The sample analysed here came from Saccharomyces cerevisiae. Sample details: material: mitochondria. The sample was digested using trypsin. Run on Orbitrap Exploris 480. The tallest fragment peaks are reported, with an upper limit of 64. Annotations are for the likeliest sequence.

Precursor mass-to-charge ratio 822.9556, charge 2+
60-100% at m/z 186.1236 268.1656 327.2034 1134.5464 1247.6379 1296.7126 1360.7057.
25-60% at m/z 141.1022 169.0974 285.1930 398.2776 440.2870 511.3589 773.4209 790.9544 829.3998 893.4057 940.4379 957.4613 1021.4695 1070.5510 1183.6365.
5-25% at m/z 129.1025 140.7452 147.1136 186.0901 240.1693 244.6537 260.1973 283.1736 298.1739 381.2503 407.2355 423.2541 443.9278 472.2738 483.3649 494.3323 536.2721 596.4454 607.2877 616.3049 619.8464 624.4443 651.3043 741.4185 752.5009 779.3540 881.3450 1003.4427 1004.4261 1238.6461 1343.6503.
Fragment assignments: 147.1136 (y1 +K) | 260.1973 (y2 +L) | 407.2355 (y3 +M[+15.9949]) | 536.2721 (y4 +E) | 651.3043 (y5 +D) | 779.3540 (y6 +Q) | 893.4057 (y7 +N) | 1021.4695 (y8 +Q) | 1134.5464 (y9 +I) | 1247.6379 (y10 +L) | 1360.7057 (y11 +L) | 773.4209 (y12 2+ +K[+57.0215]) | 285.1930 (b2 +VK[+57.0215]) | 398.2776 (b3 +L) | 511.3589 (b4 +L) | 624.4443 (b5 +I) | 752.5009 (b6 +Q) | 619.8464 (b10 2+) | 129.1025 (y1-H2O) | 957.4613 (y8-CH4SO) | 1003.4427 (y8-H2O) | 1004.4261 (y8-NH3) | 1070.5510 (y9-CH4SO) | 1183.6365 (y10-CH4SO) | 1296.7126 (y11-CH4SO) | 741.4185 (y12-CH4SO 2+) | 268.1656 (b2-NH3) | 381.2503 (b3-NH3) | 494.3323 (b4-NH3) | 483.3649 (a4) | 790.9544 (prec-CH4SO 2+)
Call: VK[+57.0215]LLIQNQDEM[+15.9949]LK
ID confidence: 70%
Neutral mass: 1643.897 Da